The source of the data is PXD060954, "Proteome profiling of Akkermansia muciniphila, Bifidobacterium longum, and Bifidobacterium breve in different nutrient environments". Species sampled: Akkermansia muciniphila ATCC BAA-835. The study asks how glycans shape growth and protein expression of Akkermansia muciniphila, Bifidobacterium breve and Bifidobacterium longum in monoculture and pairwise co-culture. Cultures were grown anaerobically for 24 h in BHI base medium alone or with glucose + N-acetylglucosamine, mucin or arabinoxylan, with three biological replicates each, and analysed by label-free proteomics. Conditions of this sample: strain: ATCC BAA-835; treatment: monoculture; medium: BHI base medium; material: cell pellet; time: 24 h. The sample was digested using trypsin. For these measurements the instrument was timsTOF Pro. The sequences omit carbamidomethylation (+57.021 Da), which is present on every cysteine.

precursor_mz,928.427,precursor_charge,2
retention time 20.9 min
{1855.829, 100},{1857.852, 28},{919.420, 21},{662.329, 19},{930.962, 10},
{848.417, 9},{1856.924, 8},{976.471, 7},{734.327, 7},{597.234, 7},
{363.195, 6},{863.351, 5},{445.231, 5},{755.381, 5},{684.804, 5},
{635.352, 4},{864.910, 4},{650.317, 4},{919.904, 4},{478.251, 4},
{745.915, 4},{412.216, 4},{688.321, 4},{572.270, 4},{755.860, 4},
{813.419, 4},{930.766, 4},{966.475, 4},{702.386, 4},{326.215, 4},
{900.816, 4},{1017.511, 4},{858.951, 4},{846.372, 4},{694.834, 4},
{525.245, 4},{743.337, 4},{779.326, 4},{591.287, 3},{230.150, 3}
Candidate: QLETCFTQWADLSEK, probability 0.99
Mods: only the fixed ones
From protein: ABC transporter related (Amuc_1027, B2UQW8)
Measured neutral mass: 1854.839 Da
Residues the ladder does not order: Q1-E3, T4-F6, D11-L12, S13-K15
Peak assignments: 919.420 is parent-H2O++ | 662.329 is y6 | 848.417 is y7 | 976.471 is y8 | 734.327 is y12-H2O++ | 363.195 is y3 | 863.351 is b7-NH3 | 919.904 is parent-NH3++ | 743.337 is y12++ | 779.326 is b6 | 591.287 is y5